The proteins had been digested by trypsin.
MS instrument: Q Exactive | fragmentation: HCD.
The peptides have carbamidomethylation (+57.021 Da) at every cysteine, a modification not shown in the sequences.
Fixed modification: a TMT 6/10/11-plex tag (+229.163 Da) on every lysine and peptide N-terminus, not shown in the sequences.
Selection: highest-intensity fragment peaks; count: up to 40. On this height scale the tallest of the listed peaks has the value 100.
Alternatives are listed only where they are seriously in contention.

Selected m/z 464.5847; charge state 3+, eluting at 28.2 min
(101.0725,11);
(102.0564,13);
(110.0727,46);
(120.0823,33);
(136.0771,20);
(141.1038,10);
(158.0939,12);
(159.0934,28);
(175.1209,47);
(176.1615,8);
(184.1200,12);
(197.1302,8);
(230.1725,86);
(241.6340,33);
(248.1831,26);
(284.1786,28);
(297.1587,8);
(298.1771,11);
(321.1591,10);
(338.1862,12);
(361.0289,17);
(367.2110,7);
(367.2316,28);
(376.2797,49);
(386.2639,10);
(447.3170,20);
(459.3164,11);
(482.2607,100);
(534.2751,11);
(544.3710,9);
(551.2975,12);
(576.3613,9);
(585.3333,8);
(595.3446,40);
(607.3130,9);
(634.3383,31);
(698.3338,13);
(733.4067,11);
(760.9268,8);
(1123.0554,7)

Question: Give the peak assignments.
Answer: 175.12 (y_1 +R), 338.19 (y_2 +Y), 551.30 (y_4 +NV), 698.33 (y_5 +M[Oxidation]), 367.23 (b_1 +H), 184.12 (b_1 2+), 482.26 (b_2 +D), 241.63 (b_2 2+), 595.34 (b_3 +L), 298.18 (b_3 2+), 158.09 (y_1-NH3), 321.16 (y_2-NH3), 534.28 (y_4-NH3), 634.34 (y_5-CH4SO), 733.41 (y_6-CH4SO), 110.07 (imm(H)), 136.08 (imm(Y)), 230.17 (tag ion)

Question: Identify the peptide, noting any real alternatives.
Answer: {"HDLVM[Oxidation]NVYR": 0.99}